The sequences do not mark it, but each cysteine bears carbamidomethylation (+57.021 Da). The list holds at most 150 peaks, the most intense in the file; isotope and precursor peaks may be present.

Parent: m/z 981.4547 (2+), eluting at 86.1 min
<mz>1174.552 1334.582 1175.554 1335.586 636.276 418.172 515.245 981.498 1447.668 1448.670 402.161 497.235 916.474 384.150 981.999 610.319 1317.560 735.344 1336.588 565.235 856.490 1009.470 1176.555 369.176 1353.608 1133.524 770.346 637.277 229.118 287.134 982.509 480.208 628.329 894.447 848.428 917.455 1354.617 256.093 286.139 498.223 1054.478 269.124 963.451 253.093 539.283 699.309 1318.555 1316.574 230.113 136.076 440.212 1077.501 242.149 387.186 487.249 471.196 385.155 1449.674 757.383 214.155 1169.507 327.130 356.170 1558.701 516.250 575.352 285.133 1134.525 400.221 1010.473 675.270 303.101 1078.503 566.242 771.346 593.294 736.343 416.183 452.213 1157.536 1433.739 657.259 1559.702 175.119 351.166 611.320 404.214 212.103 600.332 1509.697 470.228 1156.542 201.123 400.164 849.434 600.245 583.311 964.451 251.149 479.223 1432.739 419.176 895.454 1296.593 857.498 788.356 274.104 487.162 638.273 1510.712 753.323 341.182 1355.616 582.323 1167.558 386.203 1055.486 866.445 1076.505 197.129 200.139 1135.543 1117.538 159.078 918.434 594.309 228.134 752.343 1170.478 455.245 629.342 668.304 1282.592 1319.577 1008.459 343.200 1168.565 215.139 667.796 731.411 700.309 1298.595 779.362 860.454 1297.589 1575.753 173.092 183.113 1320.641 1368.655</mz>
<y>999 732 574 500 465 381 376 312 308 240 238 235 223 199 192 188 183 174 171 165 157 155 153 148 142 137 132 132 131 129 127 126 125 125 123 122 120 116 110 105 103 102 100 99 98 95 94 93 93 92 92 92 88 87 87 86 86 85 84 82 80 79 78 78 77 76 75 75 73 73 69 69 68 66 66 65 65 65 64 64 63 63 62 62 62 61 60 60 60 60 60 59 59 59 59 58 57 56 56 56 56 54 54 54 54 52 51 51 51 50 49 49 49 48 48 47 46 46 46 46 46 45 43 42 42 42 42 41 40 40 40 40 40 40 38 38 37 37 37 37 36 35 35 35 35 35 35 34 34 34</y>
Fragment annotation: y3 +HDF = 418.172 | y4 +F = 565.235 | y5 +A = 636.276 | y6 +V = 735.344 | y7 +L = 848.428 | y8 +D = 963.451 | y9 +N = 1077.501 | y10 +P = 1174.552 | y11 +C = 1334.582 | y11^2 = 667.796 | y12 +I = 1447.668 | b2 +IN[Deamidated] = 229.118 | b3 +G = 286.139 | b4 +T = 387.186 | b5 +Q = 515.245 | b6 +I = 628.329 | b7 +C = 788.356 | y3-H2O = 400.164 | y10-H2O = 1156.542 | y11-H2O = 1316.574 | y11-NH3 = 1317.560 | y13-NH3 = 1558.701 | y13-H2O^2 = 779.362 | b4-H2O = 369.176 | b5-H2O = 497.235 | b5-NH3 = 498.223 | b6-H2O = 610.319 | b7-H2O = 770.346 | a2 = 201.123 | a5 = 487.249 | a6 = 600.332 | int. GT = 159.078 | int. PN = 212.103 | int. QI-CO = 214.155 | int. TQ = 230.113 | int. QI = 242.149 | int. HD = 253.093 | int. N[Deamidated]GT-H2O = 256.093 | int. GTQ-H2O = 269.124 | int. N[Deamidated]GT = 274.104 | int. FH = 285.133 | int. GTQ = 287.134 | int. PND = 327.130 | int. TQI = 343.200 | int. AFH = 356.170 | int. GTQI = 400.221 | int. N[Deamidated]GTQ = 402.161 | int. PNDL = 440.212 | int. AFHD = 471.196 | int. CPND = 487.162 | int. PNDLV = 539.283 | y3 13C = 419.176 | b5 13C = 516.250 | y4 13C = 566.242 | b6-H2O 13C = 611.320 | y5 13C = 637.277 | y11^2 13C = 668.304 | y6 13C = 736.343 | b7-H2O 13C = 771.346 | y7 13C = 849.434 | y8 13C = 964.451 | y9 13C = 1078.503 | y10-H2O 13C = 1157.536 | y10 13C = 1175.554 | y10 13C2 = 1176.555 | y11-NH3 13C = 1318.555 | y11 13C = 1335.586 | y11 13C2 = 1336.588 | y12 13C = 1448.670 | y12 13C2 = 1449.674 | y13-NH3 13C = 1559.702
Candidate peptides: {"IN[Deamidated]GTQICPNDLVAFHDF": "99%"}
Precursor mass error: -2.1 ppm | Explained intensity: 65% | Bond coverage: 13 of 16 | Protein match: Prolargin (PRELP, P51888) | Position in protein: 326-342 | Organism: Homo sapiens | Precursor neutral mass: 1960.895 Da | Residues whose order the peaks leave open: I1-N2, H15-F17

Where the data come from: Sampled organism(s): Homo sapiens. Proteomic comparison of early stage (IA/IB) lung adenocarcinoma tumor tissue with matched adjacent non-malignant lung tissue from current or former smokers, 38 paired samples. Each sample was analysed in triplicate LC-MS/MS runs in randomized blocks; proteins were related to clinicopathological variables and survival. The sample: material: lung tissue; clinical group: lung adenocarcinoma tumor; method: nanoLC-MS/MS, Q Exactive Plus, data-dependent, label-free. The fragments were produced by HCD.